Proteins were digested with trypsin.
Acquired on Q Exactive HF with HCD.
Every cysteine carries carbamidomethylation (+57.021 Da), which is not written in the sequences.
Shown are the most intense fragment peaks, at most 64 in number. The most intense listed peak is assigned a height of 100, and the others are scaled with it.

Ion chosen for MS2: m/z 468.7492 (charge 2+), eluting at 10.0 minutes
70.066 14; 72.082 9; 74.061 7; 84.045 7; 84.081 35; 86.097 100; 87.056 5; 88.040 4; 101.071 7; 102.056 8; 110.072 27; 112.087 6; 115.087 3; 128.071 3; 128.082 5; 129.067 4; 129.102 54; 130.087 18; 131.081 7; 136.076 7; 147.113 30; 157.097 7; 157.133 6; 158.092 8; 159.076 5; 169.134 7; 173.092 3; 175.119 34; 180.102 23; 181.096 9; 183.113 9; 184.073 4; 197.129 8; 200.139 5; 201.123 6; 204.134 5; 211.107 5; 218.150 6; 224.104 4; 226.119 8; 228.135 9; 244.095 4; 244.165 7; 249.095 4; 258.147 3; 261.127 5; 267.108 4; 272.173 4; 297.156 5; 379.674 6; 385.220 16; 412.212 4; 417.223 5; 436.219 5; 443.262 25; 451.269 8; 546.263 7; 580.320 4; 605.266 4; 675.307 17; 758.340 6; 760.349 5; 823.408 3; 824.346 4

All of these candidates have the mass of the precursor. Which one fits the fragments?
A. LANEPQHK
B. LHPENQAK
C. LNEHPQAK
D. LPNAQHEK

Selected: C, LNEHPQAK.

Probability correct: 0.99
Identified fragments: 147.113 (y1) | 218.150 (y2) | 443.262 (y4) | 580.320 (y5) | 823.408 (y7) | 412.212 (y7++) | 228.135 (b2) | 129.102 (y1-H2O) | 130.087 (y1-NH3) | 201.123 (y2-NH3) | 211.107 (b2-NH3) | 200.139 (a2) | 297.156 (internal PQA) | 70.066 (imm P) | 84.045 (imm E-H2O) | 84.081 (imm K-NH3) | 86.097 (imm L/I) | 87.056 (imm N) | 101.071 (imm Q) | 102.056 (imm E) | 110.072 (imm H)